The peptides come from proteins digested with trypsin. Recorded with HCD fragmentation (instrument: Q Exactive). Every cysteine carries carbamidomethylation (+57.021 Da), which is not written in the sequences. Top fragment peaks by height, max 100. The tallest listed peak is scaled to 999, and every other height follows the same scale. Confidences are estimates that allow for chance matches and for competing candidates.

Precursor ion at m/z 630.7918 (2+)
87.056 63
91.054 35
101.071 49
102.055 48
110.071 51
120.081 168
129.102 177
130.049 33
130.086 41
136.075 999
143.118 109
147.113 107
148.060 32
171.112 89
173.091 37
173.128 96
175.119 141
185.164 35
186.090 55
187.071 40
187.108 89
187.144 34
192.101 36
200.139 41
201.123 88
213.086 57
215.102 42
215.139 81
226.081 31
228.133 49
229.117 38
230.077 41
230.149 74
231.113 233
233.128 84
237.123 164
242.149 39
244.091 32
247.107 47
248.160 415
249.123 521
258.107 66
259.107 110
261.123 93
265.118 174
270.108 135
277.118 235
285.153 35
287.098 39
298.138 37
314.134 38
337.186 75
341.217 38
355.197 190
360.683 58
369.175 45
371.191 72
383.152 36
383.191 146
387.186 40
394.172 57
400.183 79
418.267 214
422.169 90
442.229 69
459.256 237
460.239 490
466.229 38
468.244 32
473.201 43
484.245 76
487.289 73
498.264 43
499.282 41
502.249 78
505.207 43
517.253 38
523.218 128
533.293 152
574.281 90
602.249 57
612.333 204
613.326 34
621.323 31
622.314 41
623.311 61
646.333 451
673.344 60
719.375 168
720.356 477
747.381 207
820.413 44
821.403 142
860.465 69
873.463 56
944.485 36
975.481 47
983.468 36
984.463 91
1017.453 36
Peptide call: EFYTPYPN[Deamidated]TK (0.98)
Mods: deamidation on N8; Chemical formula: C60H81N11O19; Bond coverage: 6 of 9; Observed mass: 1259.569 Da; Order not shown by the fragments: E1-F2, P5-Y6, P7-N8
Peaks accounted for:
* 136.075 = immonium Y
* 249.123 = a2
* 460.239 = y4
* 720.356 = y6
* 248.160 = y2
* 277.118 = b2
* 129.102 = y1-H2O
* 265.118 = YT internal
* 120.081 = immonium F
* 237.123 = YT-CO internal
* 821.403 = y7
* 523.218 = b4-H2O
* 259.107 = b2-H2O
* 147.113 = y1
* 261.123 = PY internal
* 984.463 = y8
* 422.169 = b3-H2O
* 233.128 = PY-CO internal
* 230.149 = y2-H2O
* 442.229 = y4-H2O
* 360.683 = y6++
* 213.086 = PN[Deamidated] internal
* 102.055 = a1
* 247.107 = YT-H2O internal
* 473.201 = PYPN[Deamidated] internal
* 130.086 = y1-NH3
* 314.134 = PN[Deamidated]T internal